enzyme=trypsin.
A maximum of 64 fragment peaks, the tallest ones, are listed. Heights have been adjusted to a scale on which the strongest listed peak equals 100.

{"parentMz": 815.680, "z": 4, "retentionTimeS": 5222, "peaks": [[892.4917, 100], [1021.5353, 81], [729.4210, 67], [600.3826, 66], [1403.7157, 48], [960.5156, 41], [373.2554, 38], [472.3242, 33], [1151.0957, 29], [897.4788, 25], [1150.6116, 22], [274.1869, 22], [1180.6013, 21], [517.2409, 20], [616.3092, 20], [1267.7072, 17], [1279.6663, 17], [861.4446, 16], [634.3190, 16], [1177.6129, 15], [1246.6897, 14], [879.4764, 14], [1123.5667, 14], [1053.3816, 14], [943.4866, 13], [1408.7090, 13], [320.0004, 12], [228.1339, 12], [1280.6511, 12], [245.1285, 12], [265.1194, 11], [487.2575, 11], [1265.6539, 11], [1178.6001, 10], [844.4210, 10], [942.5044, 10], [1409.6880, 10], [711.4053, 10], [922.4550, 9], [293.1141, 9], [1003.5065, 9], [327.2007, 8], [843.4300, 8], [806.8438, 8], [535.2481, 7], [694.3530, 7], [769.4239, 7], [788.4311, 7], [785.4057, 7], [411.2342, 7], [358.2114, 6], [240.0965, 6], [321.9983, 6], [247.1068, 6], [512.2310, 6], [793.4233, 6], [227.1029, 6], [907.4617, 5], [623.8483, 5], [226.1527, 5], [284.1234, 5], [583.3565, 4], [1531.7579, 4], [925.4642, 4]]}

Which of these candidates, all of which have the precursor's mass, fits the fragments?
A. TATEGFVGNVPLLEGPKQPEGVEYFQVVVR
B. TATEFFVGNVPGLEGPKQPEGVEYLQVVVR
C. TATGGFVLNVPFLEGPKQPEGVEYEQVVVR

C. b and y ions matched to peaks: 4 for A, 4 for B and 16 for C.

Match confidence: confident, 99%
Fragment annotation: 226.1527 is internal PK, 227.1029 is internal PE, 228.1339 is internal LN, 245.1285 is internal PF, 265.1194 is internal EY-CO, 274.1869 is y2, 284.1234 is internal EGP, 293.1141 is internal EY, 327.2007 is internal VLN, 358.2114 is internal PFL, 373.2554 is y3, 411.2342 is internal GPKQ, 472.3242 is y4, 487.2575 is internal PFLE, 512.2310 is internal PEGVE, 517.2409 is b6-H2O, 535.2481 is b6, 583.3565 is y5-NH3, 600.3826 is y5, 616.3092 is b7-H2O, 634.3190 is b7, 711.4053 is y6-H2O, 729.4210 is y6, 843.4300 is b9-H2O, 844.4210 is b9-NH3, 861.4446 is b9, 892.4917 is y7, 907.4617 is y16 2+, 942.5044 is b10-H2O, 943.4866 is b10-NH3, 960.5156 is b10, 1003.5065 is y8-H2O, 1021.5353 is y8, 1150.6116 is y20 2+, 1177.6129 is y10, 1403.7157 is y12, 1531.7579 is y13